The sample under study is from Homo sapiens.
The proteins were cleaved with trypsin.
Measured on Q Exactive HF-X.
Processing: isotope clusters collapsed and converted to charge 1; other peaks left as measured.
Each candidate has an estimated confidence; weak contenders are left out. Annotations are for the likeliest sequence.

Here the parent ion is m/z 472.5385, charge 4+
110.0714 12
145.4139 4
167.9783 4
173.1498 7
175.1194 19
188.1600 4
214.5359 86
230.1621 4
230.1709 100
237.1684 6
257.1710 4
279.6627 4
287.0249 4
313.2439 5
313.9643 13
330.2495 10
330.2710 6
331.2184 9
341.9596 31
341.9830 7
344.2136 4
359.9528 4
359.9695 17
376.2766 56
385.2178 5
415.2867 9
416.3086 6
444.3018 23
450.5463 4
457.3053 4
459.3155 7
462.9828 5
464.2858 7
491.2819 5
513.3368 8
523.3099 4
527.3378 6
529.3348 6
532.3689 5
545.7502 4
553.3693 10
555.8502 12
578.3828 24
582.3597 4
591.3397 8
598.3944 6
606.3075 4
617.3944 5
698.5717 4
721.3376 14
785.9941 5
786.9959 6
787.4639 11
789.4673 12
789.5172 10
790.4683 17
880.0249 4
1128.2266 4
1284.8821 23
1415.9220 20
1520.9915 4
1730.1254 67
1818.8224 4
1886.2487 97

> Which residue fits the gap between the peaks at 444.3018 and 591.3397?
The step is 147.0379; methionine (M) with oxidation has residue mass 147.0354 and matches it.

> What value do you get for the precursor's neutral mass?
It is 1886.125 Da, since (m/z − 1.00728) × 4 gives that value.

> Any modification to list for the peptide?
Yes: a TMT 6/10/11-plex tag on the N-terminus, oxidation on M3, a TMT 6/10/11-plex tag on K6 and a TMT 6/10/11-plex tag on K10.

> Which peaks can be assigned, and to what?
- y1, 376.2766
- y2, 513.3368
- y2^2, 257.1710
- b1, 331.2184
- b2, 444.3018
- b3, 591.3397
- y3-H2O, 582.3597
- b3-CH4SO, 527.3378
- a2, 416.3086
- immonium H, 110.0714
- cleaved tag, 230.1709

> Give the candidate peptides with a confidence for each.
(tmt)-TLM(ox)PEK(tmt)LSHK(tmt) - 98%

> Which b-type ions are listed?
b1, b2 and b3.